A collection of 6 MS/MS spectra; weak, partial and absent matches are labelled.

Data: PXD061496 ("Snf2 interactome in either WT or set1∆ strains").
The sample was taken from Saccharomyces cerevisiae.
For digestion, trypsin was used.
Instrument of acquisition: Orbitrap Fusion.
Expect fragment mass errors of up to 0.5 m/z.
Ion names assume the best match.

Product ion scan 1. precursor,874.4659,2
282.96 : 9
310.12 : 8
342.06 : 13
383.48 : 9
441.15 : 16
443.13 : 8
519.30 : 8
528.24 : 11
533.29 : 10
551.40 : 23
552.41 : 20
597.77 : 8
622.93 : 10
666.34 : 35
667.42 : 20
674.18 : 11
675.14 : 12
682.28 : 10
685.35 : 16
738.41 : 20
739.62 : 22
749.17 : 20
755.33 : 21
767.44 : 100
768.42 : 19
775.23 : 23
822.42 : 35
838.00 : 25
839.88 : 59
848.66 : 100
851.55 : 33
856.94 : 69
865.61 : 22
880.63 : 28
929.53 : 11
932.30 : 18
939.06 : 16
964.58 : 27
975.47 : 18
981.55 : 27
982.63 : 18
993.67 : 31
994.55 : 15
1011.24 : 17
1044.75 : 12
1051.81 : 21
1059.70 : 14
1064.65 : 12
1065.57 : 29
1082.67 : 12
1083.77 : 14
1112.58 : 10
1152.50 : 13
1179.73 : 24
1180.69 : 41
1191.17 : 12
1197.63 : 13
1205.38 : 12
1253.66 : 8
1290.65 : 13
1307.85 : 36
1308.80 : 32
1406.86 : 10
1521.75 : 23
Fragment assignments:
y2 +YK	310.12
y5 +N(+0.98)QL	666.34
y6 +T	767.44
y7 +L	880.63
y8 +L	993.67
y10 +DA	1179.73
y11 +Q	1307.85
y12 +V	1406.86
b3 +NIN	342.06
b7	755.33
b9 +LL	981.55
b10 +T	1082.67
b11 +N(+0.98)	1197.63
y11-17	1290.65
b7-17	738.41
b8-17	851.55
b9-17	964.58
b10-17	1065.57
b11-17	1180.69
b4 or y7(2+)	441.15
y4-18 or y9(2+)	533.29
y4 or b5-18	551.40
y9 or b10-18	1064.65
prec-18(2+)	865.61
y6 isotope	768.42
b9 isotope	982.63
y8 isotope	994.55
y11 isotope	1308.80
Leading candidate: NINVQDALLTN(+0.98)QLYK
Certainty: fairly confident, 95%
Also possible: none found
Protein match: Transcription regulatory protein SNF2 (SNF2, P22082)
Protein's organism: Saccharomyces cerevisiae

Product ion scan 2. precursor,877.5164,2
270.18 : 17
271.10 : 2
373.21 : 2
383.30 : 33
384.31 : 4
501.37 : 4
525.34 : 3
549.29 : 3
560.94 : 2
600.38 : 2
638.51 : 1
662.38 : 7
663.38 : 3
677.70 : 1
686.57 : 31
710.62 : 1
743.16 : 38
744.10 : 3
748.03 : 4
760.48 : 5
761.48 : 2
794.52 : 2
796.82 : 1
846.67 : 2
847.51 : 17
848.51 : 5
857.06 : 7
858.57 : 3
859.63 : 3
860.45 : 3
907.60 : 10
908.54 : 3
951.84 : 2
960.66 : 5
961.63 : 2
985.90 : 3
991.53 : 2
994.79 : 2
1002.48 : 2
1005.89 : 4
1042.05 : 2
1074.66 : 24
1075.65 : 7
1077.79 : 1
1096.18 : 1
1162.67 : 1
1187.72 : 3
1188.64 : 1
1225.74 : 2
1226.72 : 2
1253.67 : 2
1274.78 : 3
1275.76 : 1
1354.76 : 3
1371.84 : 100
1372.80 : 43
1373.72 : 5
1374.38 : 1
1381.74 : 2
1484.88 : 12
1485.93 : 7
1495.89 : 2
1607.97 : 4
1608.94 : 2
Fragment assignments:
y4	501.37
y6 +C(+57.02)V	760.48
y7 +S	847.51
y8 +I	960.66
y9 +N	1074.66
y10 +I	1187.72
y11 +S	1274.78
y12 +P	1371.84
y12(2+)	686.57
y13 +L	1484.88
y13(2+)	743.16
b2 +(+57.02)-VL	270.18
b3 +L	383.30
b7	794.52
b8 +I	907.60
b9 +S	994.79
b12 +C(+57.02)VQ	1381.74
b14 +LI	1607.97
y12-17	1354.76
b5-18	549.29
b6-18	662.38
a11	1225.74
b3 isotope	384.31
b6-18 isotope	663.38
y6 isotope	761.48
y7 isotope	848.51
b8 isotope	908.54
y8 isotope	961.63
y9 isotope	1075.65
y10 isotope	1188.64
y11 isotope	1275.76
y12 isotope	1372.80
y13 isotope	1485.93
b14 isotope	1608.94
Leading candidate: (+57.02)-VLLPSINISC(+57.02)VQLIK
Certainty: leaning, 70%
Also possible: none found

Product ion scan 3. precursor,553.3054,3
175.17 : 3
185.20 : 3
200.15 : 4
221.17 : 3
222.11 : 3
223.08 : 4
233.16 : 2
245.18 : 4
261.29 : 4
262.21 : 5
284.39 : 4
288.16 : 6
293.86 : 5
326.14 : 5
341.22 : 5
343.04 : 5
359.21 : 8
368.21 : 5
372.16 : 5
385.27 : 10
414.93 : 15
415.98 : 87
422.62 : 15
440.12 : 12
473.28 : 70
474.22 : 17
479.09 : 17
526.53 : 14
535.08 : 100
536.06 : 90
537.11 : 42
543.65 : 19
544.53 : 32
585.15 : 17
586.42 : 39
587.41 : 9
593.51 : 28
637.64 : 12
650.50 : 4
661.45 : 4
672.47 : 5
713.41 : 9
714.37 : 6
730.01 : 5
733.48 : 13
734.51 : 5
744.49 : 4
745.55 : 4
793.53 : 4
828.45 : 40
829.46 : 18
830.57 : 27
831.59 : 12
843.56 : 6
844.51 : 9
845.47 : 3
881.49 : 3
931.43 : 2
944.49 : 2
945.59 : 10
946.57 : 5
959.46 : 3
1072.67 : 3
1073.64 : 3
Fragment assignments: -
Leading candidate: not identified

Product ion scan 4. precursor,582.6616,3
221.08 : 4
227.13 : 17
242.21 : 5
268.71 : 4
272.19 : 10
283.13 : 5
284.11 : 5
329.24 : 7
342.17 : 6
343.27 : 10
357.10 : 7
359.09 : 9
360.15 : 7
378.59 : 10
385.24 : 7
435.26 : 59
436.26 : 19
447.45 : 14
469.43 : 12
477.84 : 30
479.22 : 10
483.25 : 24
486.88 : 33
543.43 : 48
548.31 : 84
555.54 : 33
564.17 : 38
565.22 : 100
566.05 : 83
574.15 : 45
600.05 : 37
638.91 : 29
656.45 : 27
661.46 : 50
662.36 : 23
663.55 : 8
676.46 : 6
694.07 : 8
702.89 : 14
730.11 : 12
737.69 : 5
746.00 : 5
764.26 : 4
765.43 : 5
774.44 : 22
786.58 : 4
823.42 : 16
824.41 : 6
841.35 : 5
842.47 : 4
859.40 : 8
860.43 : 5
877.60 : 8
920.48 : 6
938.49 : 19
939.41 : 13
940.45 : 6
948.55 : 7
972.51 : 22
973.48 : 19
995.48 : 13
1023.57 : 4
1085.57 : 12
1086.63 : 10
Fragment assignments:
y2 +PR	272.19
y3 +Y	435.26
y4 +I	548.31
y5 +I	661.46
y6 +L	774.44
b5(2+)	329.24
b7 +DS	859.40
b8 +I	972.51
b8(2+)	486.88
b9 +L	1085.57
b9(2+)	543.43
b10(2+) +I	600.05
b11(2+) +I	656.45
b13(2+) +YP	786.58
b7-18	841.35
b8-18(2+)	477.84
y3 isotope	436.26
y5 isotope	662.36
b7 isotope	860.43
b9 isotope	1086.63
Leading candidate: (+57.02)-APFRQDSILIIYPR
Certainty: leaning, 65%
Also possible: none found

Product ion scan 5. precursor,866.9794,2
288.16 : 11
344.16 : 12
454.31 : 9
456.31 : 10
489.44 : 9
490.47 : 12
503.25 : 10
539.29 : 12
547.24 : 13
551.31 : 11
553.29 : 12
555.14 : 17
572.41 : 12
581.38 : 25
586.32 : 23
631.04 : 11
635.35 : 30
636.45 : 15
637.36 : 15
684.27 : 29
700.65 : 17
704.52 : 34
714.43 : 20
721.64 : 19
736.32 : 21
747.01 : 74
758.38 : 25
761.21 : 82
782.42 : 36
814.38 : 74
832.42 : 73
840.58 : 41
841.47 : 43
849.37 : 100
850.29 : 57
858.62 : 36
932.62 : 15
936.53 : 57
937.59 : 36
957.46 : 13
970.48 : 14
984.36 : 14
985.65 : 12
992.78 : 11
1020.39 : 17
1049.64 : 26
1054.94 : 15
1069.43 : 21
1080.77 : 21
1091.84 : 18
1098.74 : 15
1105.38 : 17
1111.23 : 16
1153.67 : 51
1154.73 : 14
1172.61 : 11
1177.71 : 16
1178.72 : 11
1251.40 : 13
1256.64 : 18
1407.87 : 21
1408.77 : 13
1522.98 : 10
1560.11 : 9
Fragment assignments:
y2 +LR	288.16
y5 +SM(+15.99)I	635.35
y7 +TI	849.37
y8 +S	936.53
y9 +L	1049.64
y10 +Q	1177.71
y12 +N(+0.98)D	1407.87
y12(2+)	704.52
y13(2+) +I	761.21
b6	684.27
b9 +LST	985.65
b10 +I	1098.74
b5-17	539.29
y5 isotope	636.45
y7 isotope	850.29
y8 isotope	937.59
y10 isotope	1178.72
y12 isotope	1408.77
Leading candidate: VLIN(+0.98)DQLSTISM(+15.99)ILR
Certainty: tentative, 60%
Also possible: VLINDQ(+0.98)LSTISM(+15.99)ILR, tentative, 40%
The site of the modification is ambiguous.
Protein match: SWI/SNF chromatin-remodeling complex subunit SWI1 (SWI1, P09547)
Protein's organism: Saccharomyces cerevisiae

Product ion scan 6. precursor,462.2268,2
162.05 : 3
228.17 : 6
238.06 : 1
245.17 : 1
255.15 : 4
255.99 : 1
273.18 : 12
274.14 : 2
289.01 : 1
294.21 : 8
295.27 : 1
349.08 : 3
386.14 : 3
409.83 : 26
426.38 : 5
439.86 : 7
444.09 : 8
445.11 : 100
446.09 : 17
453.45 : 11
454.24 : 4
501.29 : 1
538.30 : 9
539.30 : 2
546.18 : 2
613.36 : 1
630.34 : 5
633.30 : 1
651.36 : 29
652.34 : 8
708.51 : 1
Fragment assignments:
y2 +FK	294.21
y4 +DE	538.30
y5 +L	651.36
b2 +(+57.02)-SQ	273.18
b3 +L	386.14
b4 +D	501.29
b5 +E	630.34
b2-18	255.15
a2	245.17
prec-18(2+)	453.45
y4 isotope	539.30
y5 isotope	652.34
Leading candidate: (+57.02)-SQLDEFK
Certainty: leaning, 70%
Also possible: none found